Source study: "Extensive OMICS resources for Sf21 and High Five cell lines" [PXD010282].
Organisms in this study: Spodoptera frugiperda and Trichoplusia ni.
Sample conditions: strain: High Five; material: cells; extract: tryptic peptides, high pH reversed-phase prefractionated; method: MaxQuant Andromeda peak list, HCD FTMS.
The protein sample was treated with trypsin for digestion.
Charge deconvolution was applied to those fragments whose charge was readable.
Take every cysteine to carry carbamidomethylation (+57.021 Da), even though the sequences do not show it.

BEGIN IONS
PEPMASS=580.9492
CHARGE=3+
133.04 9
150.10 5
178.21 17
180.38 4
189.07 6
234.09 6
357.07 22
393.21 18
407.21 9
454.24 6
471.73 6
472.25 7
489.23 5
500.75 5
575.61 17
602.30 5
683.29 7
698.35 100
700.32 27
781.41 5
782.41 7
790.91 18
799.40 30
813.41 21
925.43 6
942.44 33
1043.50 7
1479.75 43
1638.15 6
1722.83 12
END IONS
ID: CTARPNLETPEHTSK (very high)
Chemical formula: C71H117N23O26S; Monoisotopic mass: 1739.8261 Da; Mass error: -0.2 ppm; Explained intensity: 72%; Backbone bonds with an ion: 8 of 14; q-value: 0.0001; Source protein: Protein PBDC1 (LOC113505832, A0A7E5WVB2); Residues: 146-160; Measured neutral mass: 1739.826 Da; Stretches of unproven order: A3-R4, P5-N6, P10-E11, H12-K15
Peak identities: 698.35 [y(6)+], 1479.75 [y(13)+], 942.44 [b(8)+], 799.40 [y(7)+], 700.32 [b(6)+], 813.41 [b(7)+], 790.91 [y(14)++], 133.04 [a(1)+], 407.21 [b(7)++], 683.29 [b(6)-NH3+], 1043.50 [b(9)+], 472.25 [y(4)+], 471.73 [b(8)++], 234.09 [a(2)+], 925.43 [b(8)-NH3+], 454.24 [y(4)-H2O+], 489.23 [b(4)+]